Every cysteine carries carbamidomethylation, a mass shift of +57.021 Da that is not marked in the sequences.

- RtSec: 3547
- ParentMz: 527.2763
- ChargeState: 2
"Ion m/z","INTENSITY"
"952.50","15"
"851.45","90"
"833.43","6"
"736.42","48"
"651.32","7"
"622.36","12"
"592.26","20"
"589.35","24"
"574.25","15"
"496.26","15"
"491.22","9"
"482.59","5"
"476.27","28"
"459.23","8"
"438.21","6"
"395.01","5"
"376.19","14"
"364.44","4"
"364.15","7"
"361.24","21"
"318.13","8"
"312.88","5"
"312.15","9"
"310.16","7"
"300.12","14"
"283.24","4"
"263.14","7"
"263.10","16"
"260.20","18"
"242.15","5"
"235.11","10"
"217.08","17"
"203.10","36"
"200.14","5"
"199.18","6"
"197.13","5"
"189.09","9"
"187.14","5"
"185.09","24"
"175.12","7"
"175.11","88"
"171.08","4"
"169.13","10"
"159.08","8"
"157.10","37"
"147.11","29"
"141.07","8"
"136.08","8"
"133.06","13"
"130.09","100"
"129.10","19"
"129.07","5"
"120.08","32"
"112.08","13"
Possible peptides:
- TTDFLDTIK (prob. 0.99)
Mods: none; Mass error: -0.9 ppm; Share of listed intensity explained: 72%; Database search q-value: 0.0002; Observed mass: 1052.538 Da; Specificity: one end was not made by the enzyme; Order not shown by the fragments: none
Assignments:
147.11: y1+
260.20: y2+
361.24: y3+
476.27: y4+
589.35: y5+
736.42: y6+
851.45: y7+
952.50: y8+
203.10: b2+
318.13: b3+
129.10: y1-H2O+
130.09: y1-NH3+
833.43: y7-H2O+
185.09: b2-H2O+
300.12: b3-H2O+
175.11: a2+
189.09: internal TD-CO
217.08: internal TD
235.11: internal DF-CO
263.10: internal DF
364.15: internal TDF
376.19: internal DFL
491.22: internal DFLD
120.08: Imm-F

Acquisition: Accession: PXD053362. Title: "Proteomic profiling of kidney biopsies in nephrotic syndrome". Species sampled: Homo sapiens. Enzyme used for proteolysis: trypsin. Tandem mass spectra were obtained on Orbitrap Exploris 480 by means of HCD fragmentation.